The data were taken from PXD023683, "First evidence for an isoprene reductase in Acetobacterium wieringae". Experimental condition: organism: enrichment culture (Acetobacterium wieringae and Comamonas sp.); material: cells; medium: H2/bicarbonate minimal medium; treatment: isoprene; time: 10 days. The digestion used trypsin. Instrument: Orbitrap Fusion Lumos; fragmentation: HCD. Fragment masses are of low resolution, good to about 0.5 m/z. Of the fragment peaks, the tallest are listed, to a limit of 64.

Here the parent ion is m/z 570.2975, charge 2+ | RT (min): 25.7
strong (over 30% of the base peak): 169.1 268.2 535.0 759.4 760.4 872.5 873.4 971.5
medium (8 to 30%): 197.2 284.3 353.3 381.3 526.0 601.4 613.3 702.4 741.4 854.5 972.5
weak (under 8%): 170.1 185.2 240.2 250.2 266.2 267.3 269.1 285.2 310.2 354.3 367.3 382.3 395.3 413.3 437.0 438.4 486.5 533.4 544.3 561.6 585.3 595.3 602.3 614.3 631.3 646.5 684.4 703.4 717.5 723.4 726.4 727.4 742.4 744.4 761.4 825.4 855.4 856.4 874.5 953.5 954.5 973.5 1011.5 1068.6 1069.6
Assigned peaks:
* 169.1 = b2
* 240.2 = a3
* 250.2 = b3-H2O
* 266.2 = y2-H2O
* 268.2 = b3
* 284.3 = y2
* 353.3 = a4
* 381.3 = b4
* 382.3 = b4 isotope
* 395.3 = y3-H2O
* 413.3 = y3
* 437.0 = y8++
* 438.4 = b5
* 486.5 = y9++
* 526.0 = y10-H2O++
* 535.0 = y10++
* 544.3 = y4
* 601.4 = y5
* 602.3 = y5 isotope
* 684.4 = y6-H2O
* 702.4 = y6
* 703.4 = y6 isotope
* 727.4 = b8
* 741.4 = y7-H2O
* 759.4 = y7
* 760.4 = y7 isotope
* 854.5 = y8-H2O
* 872.5 = y8
* 873.4 = y8 isotope
* 953.5 = y9-H2O
* 971.5 = y9
* 972.5 = y9 isotope
* 1068.6 = y10
* 1069.6 = y10 isotope
Candidates, best first:
1. APVIGTGMEHK (near certain, 99%)
Formula: C49H82N14O15S
Monoisotopic mass: 1138.5805 Da
Precursor mass error: -0.0 ppm
Observed mass: 1138.580 Da